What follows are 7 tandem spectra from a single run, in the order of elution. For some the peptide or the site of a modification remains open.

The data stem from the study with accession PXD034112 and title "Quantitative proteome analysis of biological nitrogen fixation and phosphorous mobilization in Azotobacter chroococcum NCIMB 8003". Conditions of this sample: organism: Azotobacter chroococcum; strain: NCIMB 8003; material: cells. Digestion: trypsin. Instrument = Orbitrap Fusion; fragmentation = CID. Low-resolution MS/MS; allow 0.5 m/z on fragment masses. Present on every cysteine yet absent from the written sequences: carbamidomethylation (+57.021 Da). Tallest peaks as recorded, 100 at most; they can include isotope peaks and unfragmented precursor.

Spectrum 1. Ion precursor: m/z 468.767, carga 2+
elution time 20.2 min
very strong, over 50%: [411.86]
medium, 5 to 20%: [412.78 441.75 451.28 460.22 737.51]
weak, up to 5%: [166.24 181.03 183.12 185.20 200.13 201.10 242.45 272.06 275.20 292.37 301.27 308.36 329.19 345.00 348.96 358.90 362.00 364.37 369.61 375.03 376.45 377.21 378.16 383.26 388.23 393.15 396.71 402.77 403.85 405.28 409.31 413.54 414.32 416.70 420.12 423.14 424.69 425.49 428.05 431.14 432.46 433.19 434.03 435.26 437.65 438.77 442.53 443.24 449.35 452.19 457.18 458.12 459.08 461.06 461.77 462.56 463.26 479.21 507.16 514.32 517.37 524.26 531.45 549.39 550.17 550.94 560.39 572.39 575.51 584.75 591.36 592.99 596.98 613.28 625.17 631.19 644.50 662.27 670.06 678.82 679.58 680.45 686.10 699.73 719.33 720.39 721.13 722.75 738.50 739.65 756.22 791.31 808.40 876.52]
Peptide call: AQGYEIKK [90%]
Mods: none
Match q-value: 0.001
Peak annotations:
737.51	y6
738.50	y6 isotope

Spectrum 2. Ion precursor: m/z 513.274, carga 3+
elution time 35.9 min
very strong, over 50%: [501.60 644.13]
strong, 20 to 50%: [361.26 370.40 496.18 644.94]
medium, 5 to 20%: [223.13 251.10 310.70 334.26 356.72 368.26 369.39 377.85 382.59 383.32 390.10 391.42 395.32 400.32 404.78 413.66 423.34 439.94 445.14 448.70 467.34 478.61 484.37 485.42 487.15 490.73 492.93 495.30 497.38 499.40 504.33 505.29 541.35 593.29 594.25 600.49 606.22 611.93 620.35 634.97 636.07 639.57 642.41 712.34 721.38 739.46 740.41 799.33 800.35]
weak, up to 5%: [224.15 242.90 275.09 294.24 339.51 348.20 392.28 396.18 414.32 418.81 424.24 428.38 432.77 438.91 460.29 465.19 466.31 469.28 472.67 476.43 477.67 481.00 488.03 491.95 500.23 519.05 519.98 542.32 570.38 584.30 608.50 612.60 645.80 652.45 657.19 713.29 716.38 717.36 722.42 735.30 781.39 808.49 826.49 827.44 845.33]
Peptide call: NQHGFQSPTGPLVR [50%] or NQHGFQSPTGPIVR [50%]
The I/L forms fit the peaks equally well.
Peak annotations (first sequence):
484.37	y4
541.35	y5
642.41	y6
739.46	y7
370.40	y7^2+
826.49	y8
584.30	b5
799.33	b7
400.32	b7^2+
499.40	b9^2+
361.26	y7-H2O^2+
404.78	y8-H2O^2+
639.57	y12-H2O^2+
391.42	b7-H2O^2+
485.42	y4 isotope
542.32	y5 isotope
740.41	y7 isotope
800.35	b7 isotope
827.44	y8 isotope

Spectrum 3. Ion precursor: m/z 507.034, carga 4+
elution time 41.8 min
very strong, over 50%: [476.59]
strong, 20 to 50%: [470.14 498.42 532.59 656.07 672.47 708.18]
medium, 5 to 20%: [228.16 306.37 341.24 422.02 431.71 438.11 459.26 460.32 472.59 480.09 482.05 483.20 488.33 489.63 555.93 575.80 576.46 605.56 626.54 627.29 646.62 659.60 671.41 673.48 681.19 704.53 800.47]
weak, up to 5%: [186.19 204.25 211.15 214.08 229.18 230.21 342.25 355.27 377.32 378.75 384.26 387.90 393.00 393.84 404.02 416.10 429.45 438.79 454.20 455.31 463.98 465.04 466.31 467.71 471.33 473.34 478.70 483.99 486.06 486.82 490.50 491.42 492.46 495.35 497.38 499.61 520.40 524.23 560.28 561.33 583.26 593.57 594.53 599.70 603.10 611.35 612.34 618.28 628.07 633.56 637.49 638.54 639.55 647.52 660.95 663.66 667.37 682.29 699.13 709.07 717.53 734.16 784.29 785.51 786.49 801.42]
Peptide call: KTPGVQYTSPGAGVVSAIHR [99%]
Mods: none
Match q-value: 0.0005
Peak annotations:
532.59	y11^2+
575.80	y12^2+
626.54	y13^2+
708.18	y14^2+
472.59	y14^3+
230.21	b2
384.26	b4
611.35	b6
482.05	b9^2+
672.47	b14^2+

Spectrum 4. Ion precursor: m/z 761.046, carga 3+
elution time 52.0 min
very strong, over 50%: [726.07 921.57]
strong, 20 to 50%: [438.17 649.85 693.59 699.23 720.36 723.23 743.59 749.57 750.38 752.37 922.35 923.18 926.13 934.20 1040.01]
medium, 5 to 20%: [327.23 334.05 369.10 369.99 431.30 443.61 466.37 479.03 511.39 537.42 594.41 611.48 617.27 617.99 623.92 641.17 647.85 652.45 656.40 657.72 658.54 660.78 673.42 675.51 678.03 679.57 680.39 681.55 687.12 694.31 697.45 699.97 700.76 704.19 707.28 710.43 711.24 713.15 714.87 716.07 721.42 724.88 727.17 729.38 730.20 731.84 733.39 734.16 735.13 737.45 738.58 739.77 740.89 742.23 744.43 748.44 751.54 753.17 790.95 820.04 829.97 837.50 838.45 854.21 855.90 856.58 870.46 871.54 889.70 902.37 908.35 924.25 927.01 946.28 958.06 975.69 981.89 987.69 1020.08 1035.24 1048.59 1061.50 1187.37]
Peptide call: ADEVQTLKYCVHNVADAYGK [90%]
Mods: only the fixed ones
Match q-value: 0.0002
Peak annotations:
438.17	y4
837.50	y8
537.42	y10^2+
934.20	y16^2+
1048.59	b9
958.06	b17^2+
699.23	y18^3+ or y12^2+
723.23	y7 or b12^2+
838.45	y8 isotope

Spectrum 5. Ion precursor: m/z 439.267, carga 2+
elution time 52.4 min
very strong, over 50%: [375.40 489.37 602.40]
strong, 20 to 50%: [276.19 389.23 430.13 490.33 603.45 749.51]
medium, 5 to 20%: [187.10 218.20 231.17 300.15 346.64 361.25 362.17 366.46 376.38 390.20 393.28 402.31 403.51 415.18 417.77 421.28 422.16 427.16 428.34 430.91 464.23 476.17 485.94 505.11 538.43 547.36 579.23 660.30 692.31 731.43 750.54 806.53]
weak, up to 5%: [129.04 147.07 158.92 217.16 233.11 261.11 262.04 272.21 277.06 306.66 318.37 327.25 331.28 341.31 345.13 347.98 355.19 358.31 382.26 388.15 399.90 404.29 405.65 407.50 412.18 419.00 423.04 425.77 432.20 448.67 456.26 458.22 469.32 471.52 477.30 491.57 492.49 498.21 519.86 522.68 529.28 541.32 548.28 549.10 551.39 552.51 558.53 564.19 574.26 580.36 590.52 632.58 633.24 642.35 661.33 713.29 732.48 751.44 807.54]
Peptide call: AGFLSAIAK [50%] or AGFLSALAK [50%]
The I/L forms fit the peaks equally well.
Peak annotations (first sequence):
147.07	y1
218.20	y2
331.28	y3
402.31	y4
489.37	y5
602.40	y6
749.51	y7
375.40	y7^2+
806.53	y8
276.19	b3
389.23	b4
476.17	b5
547.36	b6
660.30	b7
529.28	b6-H2O
361.25	a4
430.13	parent-H2O^2+
390.20	b4 isotope
477.30	b5 isotope
490.33	y5 isotope
548.28	b6 isotope
603.45	y6 isotope
661.33	b7 isotope
750.54	y7 isotope
807.54	y8 isotope

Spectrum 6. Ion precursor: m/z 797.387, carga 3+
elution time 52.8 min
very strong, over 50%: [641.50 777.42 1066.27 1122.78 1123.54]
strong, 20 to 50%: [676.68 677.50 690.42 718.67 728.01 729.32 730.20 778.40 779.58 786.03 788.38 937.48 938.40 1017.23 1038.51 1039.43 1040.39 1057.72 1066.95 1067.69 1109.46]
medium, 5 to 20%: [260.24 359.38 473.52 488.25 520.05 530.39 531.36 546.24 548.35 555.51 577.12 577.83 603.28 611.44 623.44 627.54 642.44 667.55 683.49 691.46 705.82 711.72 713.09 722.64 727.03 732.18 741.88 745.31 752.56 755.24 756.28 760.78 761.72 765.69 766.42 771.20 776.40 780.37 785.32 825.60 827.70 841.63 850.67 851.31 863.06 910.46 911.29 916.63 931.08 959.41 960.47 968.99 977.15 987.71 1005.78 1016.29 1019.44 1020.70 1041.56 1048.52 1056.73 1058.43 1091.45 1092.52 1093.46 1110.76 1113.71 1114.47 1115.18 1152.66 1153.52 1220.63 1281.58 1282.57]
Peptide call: ADIHPNYVEIEATCSCGNVIK [99%]
Mods: only the fixed ones
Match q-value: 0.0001
Peak annotations:
260.24	y2
359.38	y3
530.39	y5
690.42	y6
777.42	y7
937.48	y8
1038.51	y9
1109.46	y10
555.51	y10^2+
910.46	b8
1039.43	b9
1152.66	b10
577.12	b10^2+
1281.58	b11
641.50	b11^2+
931.08	b16^2+
959.41	b17^2+
1066.27	b19^2+
1122.78	b20^2+
1220.63	y11-H2O
863.06	y15-H2O^2+
1113.71	b20-H2O^2+
676.68	y12^2+ or b12^2+
691.46	y6 isotope
778.40	y7 isotope
911.29	b8 isotope
938.40	y8 isotope
1040.39	b9 isotope
1153.52	b10 isotope
1282.57	b11 isotope

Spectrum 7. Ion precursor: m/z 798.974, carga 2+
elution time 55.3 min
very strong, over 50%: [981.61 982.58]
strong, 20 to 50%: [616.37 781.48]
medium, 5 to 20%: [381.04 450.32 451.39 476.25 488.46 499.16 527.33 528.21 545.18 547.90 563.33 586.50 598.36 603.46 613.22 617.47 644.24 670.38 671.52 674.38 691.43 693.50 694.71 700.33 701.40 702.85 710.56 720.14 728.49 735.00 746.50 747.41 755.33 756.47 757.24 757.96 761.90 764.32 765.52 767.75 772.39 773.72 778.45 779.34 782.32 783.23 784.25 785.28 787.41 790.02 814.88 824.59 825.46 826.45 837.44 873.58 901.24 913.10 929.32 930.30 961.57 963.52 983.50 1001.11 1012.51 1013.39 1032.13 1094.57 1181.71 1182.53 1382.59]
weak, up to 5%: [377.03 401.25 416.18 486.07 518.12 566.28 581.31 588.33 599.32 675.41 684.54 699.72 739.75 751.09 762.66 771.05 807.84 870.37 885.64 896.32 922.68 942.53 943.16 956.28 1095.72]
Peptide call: SKSISIPTPPLDTLK [99%]
Mods: none
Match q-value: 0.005
Peak annotations:
476.25	y4
981.61	y9
1094.57	y10
1181.71	y11
416.18	b4
616.37	b6
963.52	y9-H2O
598.36	b6-H2O
588.33	a6
790.02	parent-H2O^2+
617.47	b6 isotope
982.58	y9 isotope
1095.72	y10 isotope
1182.53	y11 isotope